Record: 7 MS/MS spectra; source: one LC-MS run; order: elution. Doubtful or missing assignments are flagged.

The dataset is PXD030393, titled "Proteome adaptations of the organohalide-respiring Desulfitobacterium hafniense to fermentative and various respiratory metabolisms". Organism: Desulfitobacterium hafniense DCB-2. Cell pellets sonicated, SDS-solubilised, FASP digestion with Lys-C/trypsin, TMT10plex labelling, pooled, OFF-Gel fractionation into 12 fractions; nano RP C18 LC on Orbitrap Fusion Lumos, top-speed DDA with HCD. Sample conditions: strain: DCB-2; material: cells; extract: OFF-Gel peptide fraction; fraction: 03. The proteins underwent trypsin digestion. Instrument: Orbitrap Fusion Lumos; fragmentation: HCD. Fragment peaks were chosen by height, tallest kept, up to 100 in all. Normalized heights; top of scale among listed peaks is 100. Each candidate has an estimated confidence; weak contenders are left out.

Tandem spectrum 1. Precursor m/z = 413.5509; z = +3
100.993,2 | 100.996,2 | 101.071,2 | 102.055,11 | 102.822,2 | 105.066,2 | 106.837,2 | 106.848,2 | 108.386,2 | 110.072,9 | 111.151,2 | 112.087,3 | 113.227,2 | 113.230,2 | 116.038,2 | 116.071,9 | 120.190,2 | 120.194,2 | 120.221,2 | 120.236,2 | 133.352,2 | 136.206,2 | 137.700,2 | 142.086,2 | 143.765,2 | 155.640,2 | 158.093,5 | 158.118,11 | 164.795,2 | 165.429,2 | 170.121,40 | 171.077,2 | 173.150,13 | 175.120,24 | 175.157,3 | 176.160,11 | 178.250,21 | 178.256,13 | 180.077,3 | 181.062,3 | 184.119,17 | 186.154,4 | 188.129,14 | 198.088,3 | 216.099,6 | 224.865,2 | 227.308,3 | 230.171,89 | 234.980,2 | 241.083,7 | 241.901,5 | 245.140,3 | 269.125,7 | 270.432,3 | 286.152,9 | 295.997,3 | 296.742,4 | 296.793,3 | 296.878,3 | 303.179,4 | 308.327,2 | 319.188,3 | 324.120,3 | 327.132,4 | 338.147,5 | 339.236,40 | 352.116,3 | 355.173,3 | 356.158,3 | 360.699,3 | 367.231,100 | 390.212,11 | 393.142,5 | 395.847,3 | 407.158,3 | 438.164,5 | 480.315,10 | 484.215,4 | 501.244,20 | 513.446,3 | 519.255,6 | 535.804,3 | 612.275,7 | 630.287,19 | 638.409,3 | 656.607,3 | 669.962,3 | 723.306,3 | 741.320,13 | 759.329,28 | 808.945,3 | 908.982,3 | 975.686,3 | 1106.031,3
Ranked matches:
1) (tmt)-HLEE(-h2o)ESQR (prob. 0.80)
2) (tmt)-HLEEE(-h2o)SQR (prob. 0.05)
From protein: Methyl-accepting chemotaxis sensory transducer (Dhaf_3136, B8G098)
Assigned peaks for the leading candidate: imm. Q 101.071, imm. E 102.055, imm. H 110.072, imm. R-NH3 112.087, y1-NH3 158.093, y1 175.120, b1 2+ 184.119, internal SQ-H2O 198.088, internal SQ 216.099, tag ion 230.171, internal EE(-h2o) 241.083, y2-NH3 286.152, y2 303.179, a1 339.236, b4 2+ 360.699, b1 367.231, y3 390.212, b2 480.315, y4-H2O 501.244, y4 519.255, y5-H2O 612.275, y5 630.287, y6-H2O 741.320, y6 759.329

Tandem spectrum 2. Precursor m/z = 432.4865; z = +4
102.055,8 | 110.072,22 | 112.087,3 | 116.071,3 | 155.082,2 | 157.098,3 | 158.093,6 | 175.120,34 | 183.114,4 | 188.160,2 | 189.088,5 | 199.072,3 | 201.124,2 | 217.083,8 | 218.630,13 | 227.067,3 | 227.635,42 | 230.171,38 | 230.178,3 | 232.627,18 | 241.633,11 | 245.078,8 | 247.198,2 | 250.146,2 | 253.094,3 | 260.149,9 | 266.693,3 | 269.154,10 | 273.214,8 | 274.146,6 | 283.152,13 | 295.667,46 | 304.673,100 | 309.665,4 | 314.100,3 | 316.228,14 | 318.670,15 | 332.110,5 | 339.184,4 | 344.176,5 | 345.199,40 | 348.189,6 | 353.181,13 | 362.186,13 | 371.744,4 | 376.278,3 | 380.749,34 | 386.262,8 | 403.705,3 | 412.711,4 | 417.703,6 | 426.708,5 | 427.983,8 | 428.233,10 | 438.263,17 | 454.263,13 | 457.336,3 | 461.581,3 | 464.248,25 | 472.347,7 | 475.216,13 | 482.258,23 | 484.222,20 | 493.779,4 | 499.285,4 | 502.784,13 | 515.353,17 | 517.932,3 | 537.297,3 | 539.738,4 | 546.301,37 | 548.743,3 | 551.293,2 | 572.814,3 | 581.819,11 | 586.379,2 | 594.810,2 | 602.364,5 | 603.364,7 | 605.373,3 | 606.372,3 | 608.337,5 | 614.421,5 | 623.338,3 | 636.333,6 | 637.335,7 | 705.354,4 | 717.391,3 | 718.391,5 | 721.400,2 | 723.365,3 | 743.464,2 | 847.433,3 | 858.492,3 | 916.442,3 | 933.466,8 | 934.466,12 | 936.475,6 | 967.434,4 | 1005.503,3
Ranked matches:
1) (tmt)-DHT(-h2o)ASEDEVK(tmt)R (prob. 0.90)
Modifications: a TMT 6/10/11-plex tag on the N-terminus, dehydration on T3 and a TMT 6/10/11-plex tag on K10
Formula: C67[13C]8H121N19[15N]2O25
Mass error: +6.8 ppm
Cleavages seen: 10 of 10
From protein: Ribosome-recycling factor (frr, B8FRG2)
Order taken from the database: none
Assigned peaks: imm. E 102.055, imm. H 110.072, imm. R-NH3 112.087, internal T(-h2o)A 155.082, y1-NH3 158.093, y1 175.120, internal SE-CO 189.088, internal SE-H2O 199.072, internal SE 217.083, internal ED-H2O 227.067, tag ion 230.171, b2-H2O 2+ 232.627, b2 2+ 241.633, internal ED 245.078, y2 2+ 266.693, b3-H2O 2+ 274.146, b3 2+ 283.152, b4-H2O 2+ 309.665, internal SED-H2O 314.100, y3 2+ 316.228, b4 2+ 318.670, internal SED 332.110, b1 345.199, b5-H2O 2+ 353.181, b5 2+ 362.186, y4-H2O 2+ 371.744, y4 2+ 380.749, b6-H2O 2+ 417.703, b6 2+ 426.708, prec-H2O 4+ 427.983, prec-NH3 4+ 428.233, y5 2+ 438.263, a2 454.263, internal VK(tmt) 457.336, y10 3+ 461.581, b2-H2O 464.248, b7-H2O 2+ 475.216, b2 482.258, b7 2+ 484.222, y6-H2O 2+ 493.779, y6 2+ 502.784, y2-NH3 515.353, a3 537.297, b8-H2O 2+ 539.738, y7 2+ 546.301, b8 2+ 548.743, y8-H2O 2+ 572.814, y8 2+ 581.819, internal EVK(tmt) 586.379, a4 608.337, y3-NH3 614.421, y9 2+ 623.338, b4 636.333, b5-H2O 705.354, b5 723.365, y4-NH3 743.464, y5-NH3 858.492, b7 967.434

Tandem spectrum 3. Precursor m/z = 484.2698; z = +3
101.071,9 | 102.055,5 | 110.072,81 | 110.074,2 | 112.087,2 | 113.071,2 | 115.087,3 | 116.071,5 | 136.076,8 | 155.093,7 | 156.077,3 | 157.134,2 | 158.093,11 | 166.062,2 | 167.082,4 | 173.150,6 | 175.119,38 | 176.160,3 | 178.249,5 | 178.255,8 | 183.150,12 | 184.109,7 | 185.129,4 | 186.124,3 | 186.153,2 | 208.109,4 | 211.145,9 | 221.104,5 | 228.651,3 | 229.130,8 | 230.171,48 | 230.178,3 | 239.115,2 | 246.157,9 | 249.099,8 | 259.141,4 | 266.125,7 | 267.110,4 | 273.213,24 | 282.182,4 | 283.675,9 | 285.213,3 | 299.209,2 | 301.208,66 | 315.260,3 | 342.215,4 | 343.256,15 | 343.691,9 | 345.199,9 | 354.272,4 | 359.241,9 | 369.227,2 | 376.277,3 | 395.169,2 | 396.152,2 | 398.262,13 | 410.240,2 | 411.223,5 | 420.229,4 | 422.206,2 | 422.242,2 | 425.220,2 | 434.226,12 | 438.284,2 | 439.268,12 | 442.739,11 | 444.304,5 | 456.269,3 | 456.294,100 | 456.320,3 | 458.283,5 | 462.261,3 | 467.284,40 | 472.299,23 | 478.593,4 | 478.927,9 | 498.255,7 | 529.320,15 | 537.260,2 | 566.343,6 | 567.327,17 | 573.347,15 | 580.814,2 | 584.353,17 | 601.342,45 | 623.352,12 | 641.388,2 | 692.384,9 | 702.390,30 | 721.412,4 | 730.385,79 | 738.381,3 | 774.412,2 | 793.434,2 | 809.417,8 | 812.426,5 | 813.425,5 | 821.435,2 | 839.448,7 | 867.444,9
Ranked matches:
1) (tmt)-LQ(deam)EEHQPLAR (prob. 0.99)
Modifications: a TMT 6/10/11-plex tag on the N-terminus and deamidation on Q2
Formula: C60[13C]4H104N17[15N]O20
Mass error: +6.7 ppm
Cleavages seen: 9 of 9
From protein: Radical SAM domain protein (Dhaf_4919, B8G0H7)
Order taken from the database: none
Assigned peaks: imm. Q 101.071, imm. E 102.055, imm. H 110.072, imm. R-NH3 112.087, internal LA-CO 157.134, y1-NH3 158.093, y1 175.119, internal PL-CO 183.150, internal LA 185.129, internal PL 211.145, y4 2+ 228.651, y2-NH3 229.130, tag ion 230.171, internal EH-CO 239.115, y2 246.157, internal EH-H2O 249.099, internal HQ 266.125, internal EH 267.110, internal PLA 282.182, a1 315.260, y3-NH3 342.215, b1 343.256, y3 359.241, internal EHQ 395.169, internal EEH 396.152, internal QPLA 410.240, b5-H2O 2+ 425.220, b5 2+ 434.226, y4-H2O 438.284, y4-NH3 439.268, a2 444.304, y4 456.294, b2 472.299, prec-NH3 3+ 478.593, b6 2+ 498.255, y5-NH3 567.327, a3 573.347, y5 584.353, b3 601.342, a4 702.390, y6 721.412, b4 730.385, a5 839.448, b5 867.444

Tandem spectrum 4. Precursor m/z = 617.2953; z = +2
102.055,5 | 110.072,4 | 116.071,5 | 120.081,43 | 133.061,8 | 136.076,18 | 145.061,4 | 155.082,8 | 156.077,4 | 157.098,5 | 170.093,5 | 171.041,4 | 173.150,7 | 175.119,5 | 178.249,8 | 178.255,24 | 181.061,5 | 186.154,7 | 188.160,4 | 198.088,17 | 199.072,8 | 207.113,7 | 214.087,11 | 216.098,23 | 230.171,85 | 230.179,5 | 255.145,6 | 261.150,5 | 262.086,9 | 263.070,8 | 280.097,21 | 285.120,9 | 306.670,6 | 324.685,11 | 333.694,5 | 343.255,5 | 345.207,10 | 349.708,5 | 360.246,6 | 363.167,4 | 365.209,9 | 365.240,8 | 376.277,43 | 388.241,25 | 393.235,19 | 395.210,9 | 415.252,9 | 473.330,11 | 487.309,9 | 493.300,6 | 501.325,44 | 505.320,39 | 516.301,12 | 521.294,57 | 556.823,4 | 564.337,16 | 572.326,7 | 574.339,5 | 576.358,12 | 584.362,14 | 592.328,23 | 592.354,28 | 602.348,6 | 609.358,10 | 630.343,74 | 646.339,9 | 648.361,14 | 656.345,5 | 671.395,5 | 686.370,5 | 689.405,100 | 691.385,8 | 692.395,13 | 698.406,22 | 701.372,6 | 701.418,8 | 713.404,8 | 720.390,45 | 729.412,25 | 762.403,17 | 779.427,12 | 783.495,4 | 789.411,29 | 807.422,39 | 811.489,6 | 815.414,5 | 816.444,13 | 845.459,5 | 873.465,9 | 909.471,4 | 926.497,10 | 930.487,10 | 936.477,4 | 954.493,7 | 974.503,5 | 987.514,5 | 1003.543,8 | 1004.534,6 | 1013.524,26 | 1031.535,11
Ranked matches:
1) (tmt)-YQAQSFM(ox)N (prob. 0.99)
Modifications: a TMT 6/10/11-plex tag on the N-terminus and oxidation on M7
Formula: C51[13C]4H81N12[15N]O17S
Mass error: +5.0 ppm
Cleavages seen: 7 of 7
From protein: Transcriptional regulator, MarR family (Dhaf_0324, B8G0X2)
Order taken from the database: none
Assigned peaks: imm. F 120.081, y1 133.061, imm. Y 136.076, y2-CH4SO 216.098, tag ion 230.171, y2-H2O 262.086, y2-NH3 263.070, y2 280.097, y3-CH4SO 363.167, a1 365.240, b1 393.235, a2 493.300, b2 521.294, a3 564.337, b3 592.328, a4 692.395, b4 720.390, a5 779.427, b5-H2O 789.411, b5 807.422, a6 926.497, b6-H2O 936.477, b6 954.493

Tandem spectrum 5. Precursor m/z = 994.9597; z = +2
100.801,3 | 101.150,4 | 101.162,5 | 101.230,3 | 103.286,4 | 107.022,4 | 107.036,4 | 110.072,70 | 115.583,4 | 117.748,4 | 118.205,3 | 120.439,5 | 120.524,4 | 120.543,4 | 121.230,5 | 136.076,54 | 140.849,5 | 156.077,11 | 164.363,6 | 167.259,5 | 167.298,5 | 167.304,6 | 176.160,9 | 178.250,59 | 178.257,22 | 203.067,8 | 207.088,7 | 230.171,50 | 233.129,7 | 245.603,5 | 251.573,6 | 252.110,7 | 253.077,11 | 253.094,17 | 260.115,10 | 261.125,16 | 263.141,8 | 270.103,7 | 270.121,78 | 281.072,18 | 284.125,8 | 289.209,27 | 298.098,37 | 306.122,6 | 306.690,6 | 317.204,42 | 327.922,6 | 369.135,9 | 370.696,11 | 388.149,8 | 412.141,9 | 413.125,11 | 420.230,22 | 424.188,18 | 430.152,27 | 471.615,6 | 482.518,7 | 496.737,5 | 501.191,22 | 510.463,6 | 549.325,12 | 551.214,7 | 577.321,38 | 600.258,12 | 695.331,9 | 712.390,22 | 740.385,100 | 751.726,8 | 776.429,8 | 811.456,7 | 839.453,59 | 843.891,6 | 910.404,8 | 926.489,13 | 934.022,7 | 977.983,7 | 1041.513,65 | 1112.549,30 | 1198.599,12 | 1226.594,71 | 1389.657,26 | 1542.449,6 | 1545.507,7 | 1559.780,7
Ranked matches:
1) (tmt)-SPYYVSDANYVAC(cam)HN (prob. 0.99)
Modifications: a TMT 6/10/11-plex tag on the N-terminus and carbamidomethylation on C13
Formula: C85[13C]4H126N21[15N]O28S
Mass error: +5.6 ppm
Cleavages seen: 12 of 14
From protein: Pyruvate:ferredoxin oxidoreductase (Dhaf_0054, B8FY18)
Order taken from the database: P2-Y3, H14-N15
Assigned peaks: imm. H 110.072, imm. Y 136.076, internal SD 203.067, tag ion 230.171, internal PY-CO 233.129, y2-H2O 252.110, y2-NH3 253.094, internal PY 261.125, internal YV 263.141, internal C(cam)H-CO 270.103, y2 270.121, a1 289.209, internal C(cam)H 298.098, b1 317.204, internal AC(cam)H 369.135, internal SDAN 388.149, y3-H2O 412.141, y3-NH3 413.125, internal PYY 424.188, y3 430.152, y4 501.191, a3 549.325, b3 577.321, y5 600.258, a4 712.390, b4 740.385, a5 811.456, b5 839.453, b6 926.489, b7 1041.513, b8 1112.549, a9 1198.599, b9 1226.594, b10 1389.657

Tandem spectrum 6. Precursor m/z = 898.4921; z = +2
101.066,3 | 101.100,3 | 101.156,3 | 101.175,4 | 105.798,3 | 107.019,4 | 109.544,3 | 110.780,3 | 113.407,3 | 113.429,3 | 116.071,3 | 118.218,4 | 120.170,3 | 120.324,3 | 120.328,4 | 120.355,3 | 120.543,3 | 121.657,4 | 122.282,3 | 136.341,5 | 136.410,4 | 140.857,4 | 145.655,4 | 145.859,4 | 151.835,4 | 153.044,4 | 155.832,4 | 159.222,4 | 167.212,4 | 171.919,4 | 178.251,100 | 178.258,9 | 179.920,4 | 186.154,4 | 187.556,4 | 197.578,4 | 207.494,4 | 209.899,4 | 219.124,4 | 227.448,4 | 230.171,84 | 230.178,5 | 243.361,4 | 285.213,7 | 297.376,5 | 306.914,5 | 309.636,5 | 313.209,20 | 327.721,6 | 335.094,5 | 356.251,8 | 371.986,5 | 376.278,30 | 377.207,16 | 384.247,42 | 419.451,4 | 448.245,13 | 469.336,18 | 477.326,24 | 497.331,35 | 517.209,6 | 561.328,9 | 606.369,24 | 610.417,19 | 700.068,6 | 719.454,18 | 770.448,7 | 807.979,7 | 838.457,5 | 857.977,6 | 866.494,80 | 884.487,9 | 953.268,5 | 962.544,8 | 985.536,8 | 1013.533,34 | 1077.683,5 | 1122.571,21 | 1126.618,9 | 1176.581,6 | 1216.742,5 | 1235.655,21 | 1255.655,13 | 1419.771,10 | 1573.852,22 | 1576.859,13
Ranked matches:
1) (tmt)-M(ox)AILC(cam)NEIETK(tmt) (prob. 0.99)
Modifications: a TMT 6/10/11-plex tag on the N-terminus, oxidation on M1, carbamidomethylation on C5 and a TMT 6/10/11-plex tag on K11
Formula: C71[13C]8H136N16[15N]2O24S2
Mass error: +4.0 ppm
Cleavages seen: 9 of 10
From protein: ATPase AAA-type core domain-containing protein (Dhaf_4680, B8FXS6)
Order taken from the database: N6-E7
Assigned peaks: tag ion 230.171, y1 376.278, b1 377.207, b2-CH4SO 384.247, b2 448.245, y2 477.326, b3-CH4SO 497.331, internal LC(cam)NE 517.209, b3 561.328, y3 606.369, b4-CH4SO 610.417, y4 719.454, b5-CH4SO 770.448, prec-CH4SO 2+ 866.494, b6-CH4SO 884.487, y6 962.544, b7-CH4SO 1013.533, y7 1122.571, b8-CH4SO 1126.618, y8 1235.655, b9-CH4SO 1255.655, y10 1419.771

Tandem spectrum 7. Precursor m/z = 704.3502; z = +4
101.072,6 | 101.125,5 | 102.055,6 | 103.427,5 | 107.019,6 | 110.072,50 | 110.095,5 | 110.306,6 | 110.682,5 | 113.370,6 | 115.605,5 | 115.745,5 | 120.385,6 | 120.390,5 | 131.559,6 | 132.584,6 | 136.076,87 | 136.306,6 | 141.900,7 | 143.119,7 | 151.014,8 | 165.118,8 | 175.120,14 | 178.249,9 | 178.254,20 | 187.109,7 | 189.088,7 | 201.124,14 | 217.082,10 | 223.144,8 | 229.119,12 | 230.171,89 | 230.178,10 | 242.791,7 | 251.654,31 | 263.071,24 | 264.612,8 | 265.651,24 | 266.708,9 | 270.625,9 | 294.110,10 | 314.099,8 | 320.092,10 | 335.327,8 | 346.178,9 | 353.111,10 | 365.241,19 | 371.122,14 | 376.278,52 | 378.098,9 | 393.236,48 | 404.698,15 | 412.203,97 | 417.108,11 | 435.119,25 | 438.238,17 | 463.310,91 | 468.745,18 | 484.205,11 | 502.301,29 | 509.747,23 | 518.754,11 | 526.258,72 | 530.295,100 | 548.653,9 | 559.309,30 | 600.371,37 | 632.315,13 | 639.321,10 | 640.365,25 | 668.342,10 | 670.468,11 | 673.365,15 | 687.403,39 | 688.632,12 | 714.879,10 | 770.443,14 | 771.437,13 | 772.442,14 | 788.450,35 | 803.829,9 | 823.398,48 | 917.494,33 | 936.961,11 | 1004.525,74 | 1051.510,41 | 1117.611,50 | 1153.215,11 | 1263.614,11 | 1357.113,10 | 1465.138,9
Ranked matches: unassigned